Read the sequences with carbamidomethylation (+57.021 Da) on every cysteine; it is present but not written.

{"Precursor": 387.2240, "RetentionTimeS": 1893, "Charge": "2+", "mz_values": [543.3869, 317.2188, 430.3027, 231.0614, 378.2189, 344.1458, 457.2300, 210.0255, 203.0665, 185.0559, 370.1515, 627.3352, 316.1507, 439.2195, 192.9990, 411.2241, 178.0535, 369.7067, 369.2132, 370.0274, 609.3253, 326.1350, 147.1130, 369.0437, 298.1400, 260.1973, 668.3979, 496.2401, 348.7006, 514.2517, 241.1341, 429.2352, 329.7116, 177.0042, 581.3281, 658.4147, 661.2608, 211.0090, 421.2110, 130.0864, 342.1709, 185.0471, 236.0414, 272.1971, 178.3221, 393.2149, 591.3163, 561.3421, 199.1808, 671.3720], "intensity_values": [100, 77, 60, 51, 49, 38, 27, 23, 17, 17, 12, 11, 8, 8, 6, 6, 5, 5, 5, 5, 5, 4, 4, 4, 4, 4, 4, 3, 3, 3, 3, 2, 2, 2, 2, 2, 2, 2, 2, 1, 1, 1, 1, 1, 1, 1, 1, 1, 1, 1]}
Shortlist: {"DDLLGLK": 0.99}
Mods: none | Molecular formula: C34H60N8O12 | Calculated mass: 772.4331 Da | Mass error: +0.5 ppm | Protein: DNA-directed RNA polymerase subunit beta' (rpoC, P60284) | Position in protein: 1160-1166 | Protein's organism: Staphylococcus aureus | Precursor neutral mass: 772.433 Da | Residues the ladder does not order: none
Annotated peaks: 130.09 y1-17, 147.11 y1, 203.07 a2, 231.06 b2, 260.20 y2, 272.20 y5^2, 316.15 a3, 317.22 y3, 326.14 b3-18, 329.71 y6^2, 344.15 b3, 378.22 parent-18^2, 429.24 a4, 430.30 y4, 439.22 b4-18, 457.23 b4, 496.24 b5-18, 514.25 b5, 543.39 y5, 609.33 b6-18, 627.34 b6, 658.41 y6

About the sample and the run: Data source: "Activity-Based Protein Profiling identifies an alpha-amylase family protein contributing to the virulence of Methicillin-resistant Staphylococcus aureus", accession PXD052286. Taxonomy: Staphylococcus aureus. Conditions of this sample: strain: USA300 JE2; material: cells; medium: tryptic soy agar with 100 mM MgCl2; time: 24 h growth; extract: streptavidin enrichment of probe-labelled proteins. Cleaved with trypsin. Instrument = LTQ Orbitrap; fragmentation = CID.